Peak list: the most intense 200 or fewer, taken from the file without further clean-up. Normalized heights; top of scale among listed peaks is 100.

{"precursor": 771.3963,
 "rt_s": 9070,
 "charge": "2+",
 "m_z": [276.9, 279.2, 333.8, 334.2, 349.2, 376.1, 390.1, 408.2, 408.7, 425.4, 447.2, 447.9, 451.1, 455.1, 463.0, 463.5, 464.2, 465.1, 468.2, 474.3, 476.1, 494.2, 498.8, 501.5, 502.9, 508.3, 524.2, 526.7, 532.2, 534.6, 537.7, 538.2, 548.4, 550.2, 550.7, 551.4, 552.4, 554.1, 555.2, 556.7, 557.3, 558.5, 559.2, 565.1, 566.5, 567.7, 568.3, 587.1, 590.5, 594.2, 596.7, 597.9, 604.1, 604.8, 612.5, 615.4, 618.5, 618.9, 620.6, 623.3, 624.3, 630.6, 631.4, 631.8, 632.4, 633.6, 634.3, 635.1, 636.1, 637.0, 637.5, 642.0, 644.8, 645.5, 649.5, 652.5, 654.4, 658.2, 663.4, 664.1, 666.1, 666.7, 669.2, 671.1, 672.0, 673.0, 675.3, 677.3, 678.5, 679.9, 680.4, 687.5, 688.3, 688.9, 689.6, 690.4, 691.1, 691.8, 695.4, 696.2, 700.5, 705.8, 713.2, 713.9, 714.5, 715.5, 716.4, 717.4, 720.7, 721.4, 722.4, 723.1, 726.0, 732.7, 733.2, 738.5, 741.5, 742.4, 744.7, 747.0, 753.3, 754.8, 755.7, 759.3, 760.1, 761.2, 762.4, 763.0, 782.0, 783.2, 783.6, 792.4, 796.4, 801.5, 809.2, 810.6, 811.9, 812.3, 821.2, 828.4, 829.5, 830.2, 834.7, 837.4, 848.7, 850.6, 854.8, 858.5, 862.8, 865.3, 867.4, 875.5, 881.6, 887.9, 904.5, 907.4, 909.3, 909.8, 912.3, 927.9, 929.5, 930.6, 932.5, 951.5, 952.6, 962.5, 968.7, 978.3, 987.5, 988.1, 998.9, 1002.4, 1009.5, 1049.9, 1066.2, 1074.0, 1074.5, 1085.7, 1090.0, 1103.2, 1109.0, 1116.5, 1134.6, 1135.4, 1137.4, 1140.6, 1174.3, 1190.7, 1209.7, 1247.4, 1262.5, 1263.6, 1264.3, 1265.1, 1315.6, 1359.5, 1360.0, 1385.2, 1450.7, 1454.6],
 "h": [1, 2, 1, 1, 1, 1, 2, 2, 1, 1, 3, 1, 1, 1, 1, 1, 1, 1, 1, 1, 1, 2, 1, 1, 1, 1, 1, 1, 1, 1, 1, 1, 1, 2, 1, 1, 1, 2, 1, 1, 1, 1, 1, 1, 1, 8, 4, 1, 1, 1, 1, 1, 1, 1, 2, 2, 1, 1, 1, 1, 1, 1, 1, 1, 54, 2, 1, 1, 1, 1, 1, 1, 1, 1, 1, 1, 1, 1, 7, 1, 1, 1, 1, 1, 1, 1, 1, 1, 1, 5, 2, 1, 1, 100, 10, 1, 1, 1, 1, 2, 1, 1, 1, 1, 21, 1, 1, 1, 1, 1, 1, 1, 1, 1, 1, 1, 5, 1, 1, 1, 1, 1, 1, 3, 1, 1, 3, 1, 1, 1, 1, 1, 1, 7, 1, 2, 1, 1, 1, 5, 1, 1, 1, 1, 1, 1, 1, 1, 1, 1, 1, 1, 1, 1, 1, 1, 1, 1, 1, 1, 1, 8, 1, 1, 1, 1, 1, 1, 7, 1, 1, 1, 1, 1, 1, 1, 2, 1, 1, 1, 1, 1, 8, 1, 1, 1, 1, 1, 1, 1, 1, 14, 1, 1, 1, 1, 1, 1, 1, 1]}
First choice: [TMTpro]-YFVSEGFELF (almost certain, 99%)
Modified residues: a TMTpro tag on the N-terminus
Calculated monoisotopic mass: 1540.7774 Da
Precursor mass error: +0.4 ppm
Cleavages seen: 7 of 9
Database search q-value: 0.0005
Taxon: Mus musculus
Termini: one end was not made by the enzyme
Order taken from the database: Y1-F2, L9-F10
Fragment ions:
714.5,b3+
1263.6,b8+
930.6,b5+
1134.6,b7+
987.5,b6+
801.5,b4+
828.4,y7+
741.5,y6+
762.4,parent-H2O++
390.1,y3-H2O+
615.4,b2+
742.4,y6+ 13C
829.5,y7+ 13C
1135.4,b7+ 13C
715.5,b3+ 13C

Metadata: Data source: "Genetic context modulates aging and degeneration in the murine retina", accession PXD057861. The origin of the sample is Mus musculus. Proteomics part of a multi-omics study of retinal aging across nine genetically diverse mouse strains (C57BL/6J, 129S1/SvImJ, NZO/HlLtJ, WSB/EiJ, CAST/EiJ, PWK/PhJ, NOD/ShiLtJ, A/J, BALB/cJ) at 4, 12 and 18+ months in both sexes. Retinal samples were randomized into TMTpro 16-plex multiplexes with a pooled carrier channel, so each run mixes strains and ages. Recorded for this sample: material: retina; mixed conditions: nine mouse strains at 4, 12 and 18 months, both sexes, plus pooled carrier channel. The sample was digested using trypsin. Which instrument and fragmentation? Orbitrap Eclipse and CID. MS2 resolution: low (0.5 m/z tolerance).